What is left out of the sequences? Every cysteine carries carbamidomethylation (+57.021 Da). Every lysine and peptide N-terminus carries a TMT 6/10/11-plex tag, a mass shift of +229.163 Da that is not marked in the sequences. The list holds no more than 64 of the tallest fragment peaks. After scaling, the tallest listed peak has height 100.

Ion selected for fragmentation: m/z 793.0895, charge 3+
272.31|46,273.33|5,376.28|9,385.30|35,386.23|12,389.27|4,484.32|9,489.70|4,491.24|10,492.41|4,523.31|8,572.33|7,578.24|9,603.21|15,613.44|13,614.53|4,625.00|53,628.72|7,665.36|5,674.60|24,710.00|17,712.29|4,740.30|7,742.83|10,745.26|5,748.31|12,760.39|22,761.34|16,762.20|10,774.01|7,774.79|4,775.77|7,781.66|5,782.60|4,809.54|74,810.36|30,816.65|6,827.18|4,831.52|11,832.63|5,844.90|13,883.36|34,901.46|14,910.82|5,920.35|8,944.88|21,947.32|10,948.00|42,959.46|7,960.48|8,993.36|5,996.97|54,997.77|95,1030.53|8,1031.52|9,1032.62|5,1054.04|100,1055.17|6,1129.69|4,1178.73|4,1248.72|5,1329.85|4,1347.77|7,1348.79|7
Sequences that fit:
1. GTSQWPYQAVAQAFEVIPR [almost certain]
PTMs: only the fixed ones; Molecular formula: C107[13C]4H166N27[15N]O30; Monoisotopic mass: 2376.2429 Da; Explained intensity: 57%; Bonds covered: 10 of 18; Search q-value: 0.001; Protein: T-complex protein 1 subunit gamma (PAPYR_254, A0ABQ8UV95); Position in protein: 442-460; Specificity: one end was not made by the enzyme; Stretches of unproven order: G1-Q4, W5-A9, P18-R19
Identified fragments:
- y2, 272.31
- y3, 385.30
- y3 M+1, 386.23
- y4, 484.32
- b4, 603.21
- y5, 613.44
- y5 M+1, 614.53
- b9++, 625.00
- b10++, 674.60
- b11++, 710.00
- y6, 760.39
- b12++, 774.01
- b13++, 809.54
- y7, 831.52
- y7 M+1, 832.63
- b14++, 883.36
- b15++, 947.32
- y8, 959.46
- b16++, 996.97
- y9, 1030.53
- b7-H2O, 1031.52
- b17++, 1054.04
- y10, 1129.69
- b9, 1248.72
- b10, 1347.77

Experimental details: The sample originates from Paratrimastix pyriformis. Sample details: material: cells; tmt channels: differential centrifugation subcellular fractions (LOPIT). Proteins were cut into peptides with trypsin. Data were collected with CID fragmentation on Orbitrap Fusion. Fragment masses are of low resolution, good to about 0.5 m/z.